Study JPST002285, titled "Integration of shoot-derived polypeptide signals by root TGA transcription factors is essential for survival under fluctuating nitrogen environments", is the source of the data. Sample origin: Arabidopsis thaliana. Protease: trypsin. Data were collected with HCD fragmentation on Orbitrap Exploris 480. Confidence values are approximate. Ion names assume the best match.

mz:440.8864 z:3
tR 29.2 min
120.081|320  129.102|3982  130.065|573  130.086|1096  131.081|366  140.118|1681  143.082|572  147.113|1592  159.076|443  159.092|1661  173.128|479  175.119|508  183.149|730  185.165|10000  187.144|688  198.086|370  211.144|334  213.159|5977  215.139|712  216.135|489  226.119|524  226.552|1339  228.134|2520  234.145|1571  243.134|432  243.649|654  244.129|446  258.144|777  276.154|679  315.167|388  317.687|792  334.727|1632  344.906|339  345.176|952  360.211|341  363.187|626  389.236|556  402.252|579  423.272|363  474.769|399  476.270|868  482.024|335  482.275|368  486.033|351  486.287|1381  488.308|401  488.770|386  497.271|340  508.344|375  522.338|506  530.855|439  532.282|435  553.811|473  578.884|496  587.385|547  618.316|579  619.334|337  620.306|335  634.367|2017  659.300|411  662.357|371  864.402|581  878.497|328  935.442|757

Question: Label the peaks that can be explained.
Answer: 129.102 [y1-H2O+], 159.092 [immonium W], 147.113 [y1+], 234.145 [y2+], 130.086 [y1-NH3+], 345.176 [y3-H2O+], 476.270 [y4+], 935.442 [y8+], 363.187 [y3+], 864.402 [y7+], 143.082 [b2+], 216.135 [y2-H2O+], 532.282 [y9++], 659.300 [b7+], 662.357 [y5+]

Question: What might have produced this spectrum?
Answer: AADKASDWLESK [99%]

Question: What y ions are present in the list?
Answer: y1, y2, y3, y4, y5, y7, y8 and y9.

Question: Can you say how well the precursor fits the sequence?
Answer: The calculated value is m/z 440.8859, and the resulting error is +1.2 ppm.

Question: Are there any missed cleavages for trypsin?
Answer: 1, on the C-terminal side of K4.

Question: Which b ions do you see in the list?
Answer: b2 and b7.